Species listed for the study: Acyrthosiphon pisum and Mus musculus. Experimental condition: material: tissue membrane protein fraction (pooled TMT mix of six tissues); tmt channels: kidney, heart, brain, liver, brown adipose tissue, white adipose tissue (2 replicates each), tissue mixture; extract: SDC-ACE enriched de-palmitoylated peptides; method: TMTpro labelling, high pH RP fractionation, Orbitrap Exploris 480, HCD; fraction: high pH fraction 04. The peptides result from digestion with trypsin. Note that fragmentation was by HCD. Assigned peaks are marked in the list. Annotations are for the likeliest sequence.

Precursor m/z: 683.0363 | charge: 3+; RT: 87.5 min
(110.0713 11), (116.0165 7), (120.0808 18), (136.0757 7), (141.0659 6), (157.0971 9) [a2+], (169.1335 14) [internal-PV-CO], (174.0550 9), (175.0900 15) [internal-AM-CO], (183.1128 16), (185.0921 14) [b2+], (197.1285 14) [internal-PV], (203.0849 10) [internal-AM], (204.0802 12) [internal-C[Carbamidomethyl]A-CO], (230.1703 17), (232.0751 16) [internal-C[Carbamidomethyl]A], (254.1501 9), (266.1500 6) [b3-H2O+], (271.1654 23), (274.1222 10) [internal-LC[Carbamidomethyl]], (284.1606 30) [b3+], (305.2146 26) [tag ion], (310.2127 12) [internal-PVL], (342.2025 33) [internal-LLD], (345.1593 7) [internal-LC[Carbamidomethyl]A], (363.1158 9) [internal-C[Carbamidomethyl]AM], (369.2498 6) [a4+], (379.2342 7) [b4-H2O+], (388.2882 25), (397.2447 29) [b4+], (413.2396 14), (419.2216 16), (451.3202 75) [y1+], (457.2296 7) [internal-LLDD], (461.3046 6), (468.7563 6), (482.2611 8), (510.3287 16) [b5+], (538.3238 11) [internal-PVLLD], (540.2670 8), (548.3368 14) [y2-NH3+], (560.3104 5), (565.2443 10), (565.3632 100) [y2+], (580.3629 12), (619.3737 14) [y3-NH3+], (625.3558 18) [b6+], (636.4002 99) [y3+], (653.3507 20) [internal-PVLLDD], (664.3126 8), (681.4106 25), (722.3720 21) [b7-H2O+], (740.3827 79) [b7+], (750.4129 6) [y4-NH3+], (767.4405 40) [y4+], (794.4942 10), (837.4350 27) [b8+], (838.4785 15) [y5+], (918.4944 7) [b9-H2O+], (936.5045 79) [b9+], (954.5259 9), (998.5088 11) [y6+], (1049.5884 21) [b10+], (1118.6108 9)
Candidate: SPVLLDDPVLC[Carbamidomethyl]AMANK[TMTpro]
Estimated confidence: near certain
Mods: carbamidomethylation on C11 and a TMTpro tag on K16 | Formula: C83[13C]7H152N20[15N]2O27S2 | Calculated mass: 2046.0814 Da | Error: +2.8 ppm | Intensity explained: 77% | Bond coverage: 14 of 15 | Source protein: 3-alpha-hydroxysteroid dehydrogenase type 1 (Akr1c14, Q91WT7) | Taxon: Mus musculus | Observed mass: 2046.087 Da